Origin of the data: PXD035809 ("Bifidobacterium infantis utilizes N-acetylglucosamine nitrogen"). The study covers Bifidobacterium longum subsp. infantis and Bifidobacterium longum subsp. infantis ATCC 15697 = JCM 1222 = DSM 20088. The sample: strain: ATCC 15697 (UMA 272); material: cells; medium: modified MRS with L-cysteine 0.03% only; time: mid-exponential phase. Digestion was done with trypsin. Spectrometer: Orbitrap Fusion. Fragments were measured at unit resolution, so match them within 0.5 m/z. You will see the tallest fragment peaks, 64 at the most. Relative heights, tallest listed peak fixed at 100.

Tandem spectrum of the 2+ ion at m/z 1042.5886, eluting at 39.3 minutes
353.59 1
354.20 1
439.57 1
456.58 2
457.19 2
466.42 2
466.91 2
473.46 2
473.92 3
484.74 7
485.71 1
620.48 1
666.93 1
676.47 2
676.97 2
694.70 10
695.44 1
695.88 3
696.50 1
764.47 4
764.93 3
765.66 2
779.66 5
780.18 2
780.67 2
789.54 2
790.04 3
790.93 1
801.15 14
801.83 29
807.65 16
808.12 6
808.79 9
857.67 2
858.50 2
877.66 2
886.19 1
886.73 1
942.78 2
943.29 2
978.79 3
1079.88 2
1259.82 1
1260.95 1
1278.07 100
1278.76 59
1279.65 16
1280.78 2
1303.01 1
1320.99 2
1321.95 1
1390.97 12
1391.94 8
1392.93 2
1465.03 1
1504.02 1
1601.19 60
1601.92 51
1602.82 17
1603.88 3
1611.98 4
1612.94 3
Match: EALGLPLLPTTTIGSFPQTK
Confidence: very high
Modifications: none
Formula: C96H158N22O29
Precursor mass error: +2.9 ppm
Matched intensity: 50%
Backbone bonds with an ion: 6 of 19
From protein: 5-methyltetrahydropteroyltriglutamate--homocysteine methyltransferase (metE, B7GRV8)
Residues: 429-448
Protein's organism: Bifidobacterium longum
Order taken from the database: E1-L5, P6-L7, P9-T11, T12-I13, G14-F16, P17-K20
Peaks accounted for: b5 at 484.74; b5+i at 485.71; b7 at 694.70; y7 at 764.47; a8 at 779.66; b8-H2O at 789.54; y15^2 at 801.15; b8 at 807.65; y9 at 978.79; y12 at 1278.07; b13 at 1320.99; b13+i at 1321.95; y13 at 1390.97; y13+i at 1391.94; y15 at 1601.19; b16 at 1611.98; b16+i at 1612.94